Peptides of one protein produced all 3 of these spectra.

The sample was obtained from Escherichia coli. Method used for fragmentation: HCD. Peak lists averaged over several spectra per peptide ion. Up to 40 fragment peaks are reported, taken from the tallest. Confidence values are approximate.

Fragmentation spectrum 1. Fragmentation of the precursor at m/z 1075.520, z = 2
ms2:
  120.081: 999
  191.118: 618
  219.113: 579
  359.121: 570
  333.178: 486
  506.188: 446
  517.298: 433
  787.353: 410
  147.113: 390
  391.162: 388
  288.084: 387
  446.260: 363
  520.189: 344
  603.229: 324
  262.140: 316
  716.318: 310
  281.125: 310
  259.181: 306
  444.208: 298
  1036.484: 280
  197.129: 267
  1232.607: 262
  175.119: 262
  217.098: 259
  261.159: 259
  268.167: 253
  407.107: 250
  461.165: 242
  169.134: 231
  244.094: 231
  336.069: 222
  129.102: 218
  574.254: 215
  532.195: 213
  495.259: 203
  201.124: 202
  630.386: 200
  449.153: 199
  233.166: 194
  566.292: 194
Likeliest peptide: FAGDDLPSNPVAC(hex)ALAIADK (99%)
Ion assignments:
120.081: imm F
129.102: y1-H2O
147.113: y1
169.134: int(PV-CO)
191.118: a2
197.129: int(PV)
219.113: b2
244.094: int(AGD)
262.140: y2
268.167: int(PVA)
288.084: int(GDD)
333.178: y3
359.121: int(AGDD)
391.162: b4
446.260: y4
495.259: int(PSNPV)
506.188: b5
517.298: y5
566.292: int(PSNPVA)
630.386: y6
716.318: b7

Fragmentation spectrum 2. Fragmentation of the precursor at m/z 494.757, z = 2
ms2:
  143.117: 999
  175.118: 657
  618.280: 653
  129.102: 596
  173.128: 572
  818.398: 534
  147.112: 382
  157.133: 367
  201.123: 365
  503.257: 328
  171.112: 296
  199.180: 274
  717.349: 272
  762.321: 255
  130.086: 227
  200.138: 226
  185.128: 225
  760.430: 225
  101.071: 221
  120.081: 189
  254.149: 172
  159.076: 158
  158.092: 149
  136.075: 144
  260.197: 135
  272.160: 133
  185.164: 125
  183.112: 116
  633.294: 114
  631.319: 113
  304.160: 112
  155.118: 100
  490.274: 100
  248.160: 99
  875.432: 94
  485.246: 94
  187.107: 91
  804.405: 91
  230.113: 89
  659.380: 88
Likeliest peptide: GITVDQAER (99%)
Ion assignments:
101.071: imm Q
143.117: a2
158.092: y1-NH3
171.112: b2
173.128: int(TV-CO)
175.118: y1
183.112: int(TV-H2O)
201.123: int(TV)
254.149: b3-H2O
272.160: b3
304.160: y2
485.246: y4-H2O
503.257: y4
618.280: y5
717.349: y6
818.398: y7

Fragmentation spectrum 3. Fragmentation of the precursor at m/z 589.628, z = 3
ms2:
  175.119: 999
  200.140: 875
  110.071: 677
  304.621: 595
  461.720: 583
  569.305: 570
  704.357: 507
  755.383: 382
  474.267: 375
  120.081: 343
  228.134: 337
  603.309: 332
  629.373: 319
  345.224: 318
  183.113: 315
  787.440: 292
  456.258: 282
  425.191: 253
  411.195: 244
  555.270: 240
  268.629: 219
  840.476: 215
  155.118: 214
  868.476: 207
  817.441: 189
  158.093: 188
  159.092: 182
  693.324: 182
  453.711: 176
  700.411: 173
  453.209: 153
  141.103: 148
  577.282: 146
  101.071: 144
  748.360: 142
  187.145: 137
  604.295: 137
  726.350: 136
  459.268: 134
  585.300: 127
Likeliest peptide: NLNLDLQTLTEEAVR with a potassium ion in place of a proton (+37.956 Da); the site is not settled (99%)
Ion assignments:
101.071: imm Q
158.093: y1-NH3
175.119: y1
200.140: a2
228.134: b2
345.224: y3
456.258: y4-H2O
474.267: y4
585.300: y5-H2O
603.309: y5
704.357: y6
817.441: y7

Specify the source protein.
Glycine--tRNA ligase beta subunit (glyS, P00961).

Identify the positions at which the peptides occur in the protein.
GITVDQAER (99-107), FAGDDLPSNPVACALAIADK (438-457), NLNLDLQTLTEEAVR (495-509).

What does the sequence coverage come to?
Residues covered: 44; residues in the protein: 689; coverage: 6%.